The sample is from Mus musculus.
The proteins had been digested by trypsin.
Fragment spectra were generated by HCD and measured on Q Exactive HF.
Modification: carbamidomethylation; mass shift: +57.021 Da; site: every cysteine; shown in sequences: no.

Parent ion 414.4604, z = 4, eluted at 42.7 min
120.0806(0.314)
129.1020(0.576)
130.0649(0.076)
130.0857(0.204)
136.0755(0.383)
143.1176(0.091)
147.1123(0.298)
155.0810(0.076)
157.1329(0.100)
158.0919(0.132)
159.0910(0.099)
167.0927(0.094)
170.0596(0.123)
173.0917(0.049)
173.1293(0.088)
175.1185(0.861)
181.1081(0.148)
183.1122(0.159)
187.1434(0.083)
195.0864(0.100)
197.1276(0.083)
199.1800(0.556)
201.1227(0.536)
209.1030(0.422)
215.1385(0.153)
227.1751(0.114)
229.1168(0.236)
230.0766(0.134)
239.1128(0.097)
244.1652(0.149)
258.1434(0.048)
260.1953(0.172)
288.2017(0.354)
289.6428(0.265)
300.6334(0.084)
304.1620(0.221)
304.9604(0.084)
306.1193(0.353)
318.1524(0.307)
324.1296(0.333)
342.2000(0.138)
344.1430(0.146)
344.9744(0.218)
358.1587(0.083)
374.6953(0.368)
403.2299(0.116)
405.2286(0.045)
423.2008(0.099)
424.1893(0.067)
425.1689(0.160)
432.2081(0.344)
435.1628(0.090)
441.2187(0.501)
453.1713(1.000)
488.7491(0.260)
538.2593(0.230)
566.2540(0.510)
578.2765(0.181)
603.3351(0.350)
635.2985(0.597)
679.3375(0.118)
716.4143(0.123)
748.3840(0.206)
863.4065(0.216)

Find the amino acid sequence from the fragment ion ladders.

The precursor at m/z 414.4604, charge 4+, has a neutral mass of 1653.812 Da.

Here is the y series, read from the C-terminus and starting from water plus a proton (19.018):
y1 175.1185: +156.1007 = R
y2 304.1620: +129.0435 = E
y3 441.2187: +137.0567 = H
y4 578.2765: +137.0578 = H
y5 635.2985: +57.0220 = G
y6 748.3840: +113.0855 = L/I
y7 863.4065: +115.0225 = D
Whole peptide (MH+) minus the last y ion: 791.41 = an unassigned stretch

The b ions, taken from the N-terminus, build up from a proton (1.007):
b2 209.1030: +208.0957 = tentatively A + H, order unknown
b3 324.1296: +115.0266 = D
b4 453.1713: +129.0417 = E
b5 566.2540: +113.0827 = L/I
b6 679.3375: +113.0835 = L/I

Joining the ladders at b 679.3375 and y 863.4065: 113.08 = L/I

These steps get as far as [208.0957 Da]DELLLDLGHHER, leaving the gaps open. L stands for leucine or isoleucine, which have the same mass.

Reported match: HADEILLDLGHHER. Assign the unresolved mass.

HA weighs 208.096, for the gap of 208.0957.
The whole peptide comes to 1653.822 Da, against 1653.812 measured.

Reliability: 99%
Labelled peaks:
158.0919,y1-NH3
167.0927,int(GH-CO)
175.1185,y1
181.1081,a2
195.0864,int(GH)
199.1800,int(IL-CO)
201.1227,int(LD-CO)
209.1030,b2
227.1751,int(IL)
229.1168,int(LD)
289.6428,y4++
304.1620,y2
306.1193,b3-H2O
318.1524,y5++
324.1296,b3
342.2000,int(LLD)
358.1587,int(DEI)
374.6953,y6++
423.2008,y7-H2O++
424.1893,y3-NH3
432.2081,y7++
435.1628,b4-H2O
441.2187,y3
453.1713,b4
488.7491,y8++
538.2593,a5
566.2540,b5
578.2765,y4
635.2985,y5
679.3375,b6
748.3840,y6
863.4065,y7